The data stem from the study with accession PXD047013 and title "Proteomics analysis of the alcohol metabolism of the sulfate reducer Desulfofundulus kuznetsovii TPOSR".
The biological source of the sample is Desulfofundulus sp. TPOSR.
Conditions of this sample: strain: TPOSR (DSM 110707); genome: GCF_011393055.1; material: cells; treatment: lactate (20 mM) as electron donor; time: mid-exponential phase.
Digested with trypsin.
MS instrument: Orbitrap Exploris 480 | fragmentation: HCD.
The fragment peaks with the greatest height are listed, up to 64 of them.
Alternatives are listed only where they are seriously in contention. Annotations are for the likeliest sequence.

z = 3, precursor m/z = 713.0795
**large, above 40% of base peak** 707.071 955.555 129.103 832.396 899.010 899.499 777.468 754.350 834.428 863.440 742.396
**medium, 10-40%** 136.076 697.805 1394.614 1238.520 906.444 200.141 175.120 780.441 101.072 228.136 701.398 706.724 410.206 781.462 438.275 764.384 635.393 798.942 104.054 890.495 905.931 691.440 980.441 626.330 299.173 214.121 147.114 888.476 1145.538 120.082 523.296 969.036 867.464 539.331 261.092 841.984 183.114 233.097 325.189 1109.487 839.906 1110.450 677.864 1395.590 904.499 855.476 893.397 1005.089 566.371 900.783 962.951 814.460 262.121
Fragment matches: 175.120 is y1 +R | 691.440 is y12^2 | 777.468 is y14^2 +GD | 841.984 is y15^2 +E | 899.010 is y16^2 +N | 955.555 is y17^2 +I | 1005.089 is y18^2 +V | 228.136 is b2 +QV | 855.476 is y7-17 | 890.495 is y16-17^2 | 101.072 is a1 | 200.141 is a2 | 707.071 is prec-18^3
Peptide call: QVINEGDILVALGRNEKLR [highly likely, 90%]
Formula: C92H161N29O29; Theoretical neutral mass: 2136.2015 Da; Error: +7.1 ppm; Share of listed intensity explained: 28%; Cleavages seen: 7 of 18